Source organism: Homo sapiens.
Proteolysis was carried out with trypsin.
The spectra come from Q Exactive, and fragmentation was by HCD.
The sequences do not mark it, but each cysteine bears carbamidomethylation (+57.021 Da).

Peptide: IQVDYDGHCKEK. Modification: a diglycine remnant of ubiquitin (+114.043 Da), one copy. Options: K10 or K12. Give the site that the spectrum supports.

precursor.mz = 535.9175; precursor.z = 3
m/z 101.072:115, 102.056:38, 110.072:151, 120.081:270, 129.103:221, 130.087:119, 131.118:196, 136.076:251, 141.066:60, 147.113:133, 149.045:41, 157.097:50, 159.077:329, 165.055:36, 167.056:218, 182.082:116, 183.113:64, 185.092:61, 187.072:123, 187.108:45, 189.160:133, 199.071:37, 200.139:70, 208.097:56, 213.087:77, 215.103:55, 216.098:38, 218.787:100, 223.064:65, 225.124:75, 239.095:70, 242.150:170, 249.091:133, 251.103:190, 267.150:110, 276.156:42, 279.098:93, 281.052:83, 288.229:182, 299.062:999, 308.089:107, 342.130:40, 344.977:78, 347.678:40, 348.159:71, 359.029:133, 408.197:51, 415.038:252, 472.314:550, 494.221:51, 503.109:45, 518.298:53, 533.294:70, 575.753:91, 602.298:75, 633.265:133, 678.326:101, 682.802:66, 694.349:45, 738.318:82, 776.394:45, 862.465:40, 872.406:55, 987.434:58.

Agreement with y1 at 147.113 and y2 at 276.156 is found for K10 but not for K12. Modified at K10: IQVDYDGHCK(gg)EK.

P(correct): 0.99
Peak annotations: 147.113 = y1, 276.156 = y2, 518.298 = y3, 678.326 = y4, 408.197 = y5²⁺, 872.406 = y6, 987.434 = y7, 494.221 = y7²⁺, 575.753 = y8²⁺, 633.265 = y9²⁺, 682.802 = y10²⁺, 242.150 = b2, 129.103 = y1-H2O, 130.087 = y1-NH3, 738.318 = y11-NH3²⁺, 225.124 = b2-NH3, 101.072 = imm. Q, 102.056 = imm. E, 110.072 = imm. H, 136.076 = imm. Y